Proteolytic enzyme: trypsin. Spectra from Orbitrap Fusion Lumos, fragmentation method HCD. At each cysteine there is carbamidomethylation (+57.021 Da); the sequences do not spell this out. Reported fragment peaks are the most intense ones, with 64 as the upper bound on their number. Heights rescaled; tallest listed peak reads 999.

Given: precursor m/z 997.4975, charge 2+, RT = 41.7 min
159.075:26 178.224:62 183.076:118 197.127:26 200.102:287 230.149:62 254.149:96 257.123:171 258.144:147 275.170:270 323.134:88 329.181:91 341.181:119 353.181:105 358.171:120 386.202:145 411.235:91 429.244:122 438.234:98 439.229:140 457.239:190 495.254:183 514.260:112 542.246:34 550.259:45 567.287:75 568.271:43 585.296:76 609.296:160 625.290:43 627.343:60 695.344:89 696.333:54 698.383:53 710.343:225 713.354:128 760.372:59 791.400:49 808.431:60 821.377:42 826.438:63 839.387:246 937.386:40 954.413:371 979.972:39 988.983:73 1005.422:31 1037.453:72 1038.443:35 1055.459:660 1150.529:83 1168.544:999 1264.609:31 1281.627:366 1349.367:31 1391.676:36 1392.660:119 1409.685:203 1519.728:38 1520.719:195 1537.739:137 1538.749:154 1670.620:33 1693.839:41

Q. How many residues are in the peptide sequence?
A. 19 amino acid residues.

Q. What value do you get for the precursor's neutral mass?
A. Result 1992.980 Da; calc: (m/z − 1.00728) × 2.

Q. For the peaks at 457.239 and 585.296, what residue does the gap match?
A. Here the gap is 128.057, a match for glutamine (Q) with its residue mass of 128.059.

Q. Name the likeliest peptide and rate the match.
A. AQTGVQQILTDETNGYGAK
Estimated probability: 99%
Also possible: none

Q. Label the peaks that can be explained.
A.
y11: 1168.544
y10: 1055.459
y9: 954.413
y12: 1281.627
b2: 200.102
y3: 275.170
y8: 839.387
y7: 710.343
y13: 1409.685
y14-NH3: 1520.719
b5: 457.239
y5: 495.254
int. QQ: 257.123
y6: 609.296
b15-H2O: 1538.749
y3-NH3: 258.144
int. QTGV: 386.202
b5-H2O: 439.229
y14: 1537.739
b7: 713.354
a5: 429.244
b4: 358.171
y13-NH3: 1392.660
b2-NH3: 183.076
y4: 438.234
b7-H2O: 695.344
y11-H2O: 1150.529
b6: 585.296
b6-H2O: 567.287
precursor-NH3²⁺: 988.983
y10-H2O: 1037.453
b8: 826.438
b8-H2O: 808.431
y14-H2O²⁺: 760.372
b7-NH3: 696.333
b6-NH3: 568.271
y8-H2O: 821.377
y16: 1693.839
y9-NH3: 937.386
y14-H2O: 1519.728
y13-H2O: 1391.676
y12-NH3: 1264.609
int. TG: 159.075

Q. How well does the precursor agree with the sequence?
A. With a calculated m/z of 997.4949, the error comes to +2.6 ppm.